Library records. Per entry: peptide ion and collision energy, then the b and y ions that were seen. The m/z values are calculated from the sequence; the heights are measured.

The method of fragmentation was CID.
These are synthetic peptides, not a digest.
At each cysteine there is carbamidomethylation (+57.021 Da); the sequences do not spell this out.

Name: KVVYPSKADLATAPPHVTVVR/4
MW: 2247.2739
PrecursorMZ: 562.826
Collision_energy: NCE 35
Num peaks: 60
175.119 4 y1
228.171 4 b2
268.166 1 b7^3
274.187 2 y2
291.845 1 b8^3
325.863 1 y9^3
327.239 5 b3
330.187 1 b9^3
355.719 15 y6^2
359.545 1 y10^3
367.882 1 b10^3
373.256 4 y3
383.224 3 y11^3
391.561 1 b11^3
401.745 2 b7^2
404.245 6 y7^2
420.919 3 y12^3
425.243 2 b12^3
437.263 5 b8^2
452.772 100 y8^2
459.261 2 y13^3
474.303 26 y4
481.273 6 b14^3
488.290 14 y9^2
490.302 20 b4
494.777 18 b9^2
513.624 5 b15^3
525.639 6 y15^3
538.814 23 y10^2
551.319 22 b10^2
554.649 43 y16^3
573.372 23 y5
574.333 21 y11^2
587.355 69 b5
592.333 13 b17^3
626.016 3 b18^3
630.875 18 y12^2
637.361 5 b12^2
641.355 14 y18^3
659.039 5 b19^3
672.880 20 b13^2
674.387 63 b6
688.388 12 y13^2
692.061 2 b20^3
707.400 66 y20^3
710.431 11 y6
721.406 11 b14^2
723.907 7 y14^2
769.932 9 b15^2
787.954 2 y15^2
802.482 6 b7
807.484 15 y7
831.470 3 y16^2
838.462 8 b16^2
873.519 2 b8
879.997 18 y17^2
904.536 22 y8
961.528 3 y18^2
975.573 3 y9
1076.621 1 y10

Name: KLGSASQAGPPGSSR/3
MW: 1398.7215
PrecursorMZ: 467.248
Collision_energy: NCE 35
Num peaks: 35
175.119 3 y1
242.186 2 b2
252.132 3 y5^2
262.151 11 y2
272.658 1 b6^2
299.208 1 b3
300.659 100 y6^2
329.169 40 y7^2
336.687 10 b7^2
349.183 4 y3
364.688 13 y8^2
372.206 21 b8^2
386.240 8 b4
400.717 34 b9^2
406.204 6 y4
428.717 4 y9^2
449.243 22 b10^2
457.277 3 b5
472.233 4 y10^2
497.769 2 b11^2
503.257 48 y5
507.752 2 y11^2
526.280 8 b12^2
544.309 32 b6
551.268 3 y12^2
569.796 4 b13^2
579.779 26 y13^2
600.310 70 y6
613.312 4 b14^2
636.321 71 y14^2
657.331 30 y7
672.367 18 b7
728.369 11 y8
743.405 15 b8
800.426 41 b9

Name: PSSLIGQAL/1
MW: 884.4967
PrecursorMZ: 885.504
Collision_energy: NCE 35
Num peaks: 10
331.198 1 y3
385.208 9 b4
388.219 2 y4
498.292 37 b5
501.303 13 y5
555.314 10 b6
614.387 7 y6
683.372 58 b7
701.419 10 y7
754.409 100 b8